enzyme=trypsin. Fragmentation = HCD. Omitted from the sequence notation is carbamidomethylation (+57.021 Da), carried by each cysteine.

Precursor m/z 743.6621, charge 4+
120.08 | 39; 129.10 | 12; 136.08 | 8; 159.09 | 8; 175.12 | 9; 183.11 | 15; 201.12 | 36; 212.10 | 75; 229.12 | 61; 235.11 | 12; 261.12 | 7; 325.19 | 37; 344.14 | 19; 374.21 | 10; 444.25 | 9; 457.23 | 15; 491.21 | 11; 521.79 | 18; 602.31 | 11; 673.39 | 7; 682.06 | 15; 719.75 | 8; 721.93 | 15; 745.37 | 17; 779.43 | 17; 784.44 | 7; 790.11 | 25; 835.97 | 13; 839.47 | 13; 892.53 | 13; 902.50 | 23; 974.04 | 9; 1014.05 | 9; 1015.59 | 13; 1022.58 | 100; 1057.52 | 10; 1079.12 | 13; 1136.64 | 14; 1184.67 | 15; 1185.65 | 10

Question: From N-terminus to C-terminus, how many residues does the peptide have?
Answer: 26 residues in total.

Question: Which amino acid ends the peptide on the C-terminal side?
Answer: Residue: arginine (R).

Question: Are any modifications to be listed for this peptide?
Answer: No.

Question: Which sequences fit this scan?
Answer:
- LDLDFPNLPYLLDGKNKITQSNAILR	99%

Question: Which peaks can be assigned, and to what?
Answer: y(1) (175.12) | y(6) (673.39) | y(8) (902.50) | y(9) (1015.59) | y(13)^2 (721.93) | y(14)^2 (779.43) | y(15)^2 (835.97) | y(16)^2 (892.53) | y(17)^2 (974.04) | y(18)^2 (1022.58) | y(18)^3 (682.06) | y(19)^2 (1079.12) | y(19)^3 (719.75) | y(21)^2 (1184.67) | y(21)^3 (790.11) | b(2) (229.12) | b(4) (457.23) | y(7)-17 (784.44) | y(18)-17^2 (1014.05) | a(2) (201.12) | int PN (212.10) | int PY (261.12) | int PNL (325.19) | int DLD (344.14) | int LPY (374.21) | int DLDF (491.21) | imm. F (120.08) | imm. Y (136.08)

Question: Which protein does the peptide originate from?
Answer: Glutathione S-transferase Mu 3 (GSTM3, P21266), residues 57 to 82.

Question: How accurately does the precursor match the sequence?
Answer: We calculate m/z 743.6617, so the error is +0.5 ppm.